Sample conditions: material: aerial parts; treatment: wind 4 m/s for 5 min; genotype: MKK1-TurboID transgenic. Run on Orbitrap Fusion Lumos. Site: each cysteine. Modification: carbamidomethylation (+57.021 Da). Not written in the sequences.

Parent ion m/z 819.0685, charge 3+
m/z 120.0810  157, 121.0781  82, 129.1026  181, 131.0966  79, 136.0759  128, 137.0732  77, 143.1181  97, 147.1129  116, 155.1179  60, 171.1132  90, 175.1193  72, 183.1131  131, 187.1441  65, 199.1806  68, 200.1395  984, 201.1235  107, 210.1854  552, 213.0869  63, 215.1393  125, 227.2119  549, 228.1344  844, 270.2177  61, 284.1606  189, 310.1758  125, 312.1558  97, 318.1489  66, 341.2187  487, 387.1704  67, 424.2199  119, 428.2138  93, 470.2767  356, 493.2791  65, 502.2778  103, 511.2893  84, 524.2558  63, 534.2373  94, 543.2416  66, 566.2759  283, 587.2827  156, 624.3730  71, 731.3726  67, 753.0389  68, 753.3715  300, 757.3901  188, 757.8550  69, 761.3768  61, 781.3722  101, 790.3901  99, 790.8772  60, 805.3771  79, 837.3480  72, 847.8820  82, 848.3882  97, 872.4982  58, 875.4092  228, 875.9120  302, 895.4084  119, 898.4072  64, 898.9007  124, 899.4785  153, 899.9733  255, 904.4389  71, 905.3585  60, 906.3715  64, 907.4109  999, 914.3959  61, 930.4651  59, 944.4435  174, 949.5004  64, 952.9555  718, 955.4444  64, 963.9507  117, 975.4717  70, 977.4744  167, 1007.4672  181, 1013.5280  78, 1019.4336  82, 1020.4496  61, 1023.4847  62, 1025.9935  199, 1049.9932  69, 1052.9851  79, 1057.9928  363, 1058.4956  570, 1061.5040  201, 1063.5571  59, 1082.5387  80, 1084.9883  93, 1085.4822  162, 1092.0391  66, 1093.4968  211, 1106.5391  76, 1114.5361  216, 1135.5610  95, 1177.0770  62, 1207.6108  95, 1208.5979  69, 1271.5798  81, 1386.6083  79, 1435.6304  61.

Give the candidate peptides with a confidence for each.
NLITSLPSDKDFM(ox)GYGLYNYK
Posterior probability: 0.99
Other possibilities: none

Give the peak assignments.
120.0810 → imm F
129.1026 → y1-H2O
136.0759 → imm Y
147.1129 → y1
200.1395 → a2
228.1344 → b2
310.1758 → y2
341.2187 → b3
424.2199 → y3
428.2138 → int. PSDK
511.2893 → b5-H2O
543.2416 → int. PSDKD
587.2827 → y4
624.3730 → b6-H2O
757.3901 → y6
757.8550 → y12²⁺
875.4092 → y15-CH4SO²⁺
875.9120 → y15-CH4SO²⁺ isotope
898.4072 → y15-H2O²⁺
898.9007 → y15-NH3²⁺
907.4109 → y15²⁺
955.4444 → y16-NH3²⁺
963.9507 → y16²⁺
975.4717 → y17-CH4SO²⁺
977.4744 → y8
1007.4672 → y17²⁺
1025.9935 → y18-CH4SO²⁺
1057.9928 → y18²⁺
1058.4956 → y18²⁺ isotope
1082.5387 → y19-CH4SO²⁺
1114.5361 → y19²⁺
1271.5798 → y10
1386.6083 → y11

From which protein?
Cytosolic sulfotransferase 11 (SOT11, Q8RV79), residues 45 to 65.